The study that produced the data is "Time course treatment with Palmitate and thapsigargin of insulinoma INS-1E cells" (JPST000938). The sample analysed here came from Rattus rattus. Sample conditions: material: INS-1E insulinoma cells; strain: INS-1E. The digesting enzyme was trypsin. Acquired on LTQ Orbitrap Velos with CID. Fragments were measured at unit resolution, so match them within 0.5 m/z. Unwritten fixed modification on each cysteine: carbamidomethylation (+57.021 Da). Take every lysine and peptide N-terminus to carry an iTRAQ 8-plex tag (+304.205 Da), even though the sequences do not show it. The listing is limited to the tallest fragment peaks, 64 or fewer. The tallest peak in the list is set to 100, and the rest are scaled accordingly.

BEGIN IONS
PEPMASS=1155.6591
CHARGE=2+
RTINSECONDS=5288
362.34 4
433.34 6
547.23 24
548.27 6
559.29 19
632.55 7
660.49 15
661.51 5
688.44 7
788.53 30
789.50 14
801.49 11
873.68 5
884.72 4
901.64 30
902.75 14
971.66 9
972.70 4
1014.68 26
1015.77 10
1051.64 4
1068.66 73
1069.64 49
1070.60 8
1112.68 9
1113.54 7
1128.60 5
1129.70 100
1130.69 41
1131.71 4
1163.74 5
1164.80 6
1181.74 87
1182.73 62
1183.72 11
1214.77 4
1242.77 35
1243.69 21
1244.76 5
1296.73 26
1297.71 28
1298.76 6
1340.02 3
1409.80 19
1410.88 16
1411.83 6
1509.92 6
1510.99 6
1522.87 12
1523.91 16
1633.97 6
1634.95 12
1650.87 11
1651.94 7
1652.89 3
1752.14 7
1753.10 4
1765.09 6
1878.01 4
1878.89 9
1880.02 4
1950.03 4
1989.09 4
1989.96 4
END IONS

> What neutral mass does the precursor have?
Result 2309.304 Da; calc: (m/z − 1.00728) × 2.

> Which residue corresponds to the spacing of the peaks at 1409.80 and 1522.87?
Between the peaks lies a gap of 113.07, matching leucine or isoleucine (L/I), for which the residue mass is 113.08.

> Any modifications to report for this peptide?
No, none.

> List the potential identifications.
GANIQLLDLPGIIEGAAQGR
Posterior probability: 99%

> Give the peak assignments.
559.29 y(6); 688.44 y(7); 801.49 y(8); 971.66 y(10); 1068.66 y(11); 1181.74 y(12); 1296.73 y(13); 1409.80 y(14); 1522.87 y(15); 1650.87 y(16); 1878.01 y(18); 362.34 b(1); 433.34 b(2); 547.23 b(3); 660.49 b(4); 788.53 b(5); 901.64 b(6); 1014.68 b(7); 1129.70 b(8); 1242.77 b(9); 1340.02 b(10); 1509.92 b(12); 1752.14 b(14); 1051.64 y(11)-NH3; 1163.74 y(12)-H2O; 1164.80 y(12)-NH3; 1633.97 y(16)-NH3; 1112.68 b(8)-NH3; 632.55 a(4); 1214.77 a(9); 548.27 b(3) isotope; 661.51 b(4) isotope; 789.50 b(5) isotope; 902.75 b(6) isotope; 972.70 y(10) isotope; 1015.77 b(7) isotope; 1069.64 y(11) isotope; 1113.54 b(8)-NH3 isotope; 1130.69 b(8) isotope; 1182.73 y(12) isotope; 1243.69 b(9) isotope; 1410.88 y(14) isotope; 1510.99 b(12) isotope; 1651.94 y(16) isotope; 1753.10 b(14) isotope

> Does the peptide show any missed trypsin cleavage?
No site was missed.

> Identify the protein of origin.
Developmentally-regulated GTP-binding protein 2 (Drg2, A6HF46, Rattus norvegicus), residues 108 to 127.

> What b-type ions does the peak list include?
b1, b2, b3, b4, b5, b6, b7, b8, b9, b10, b12 and b14.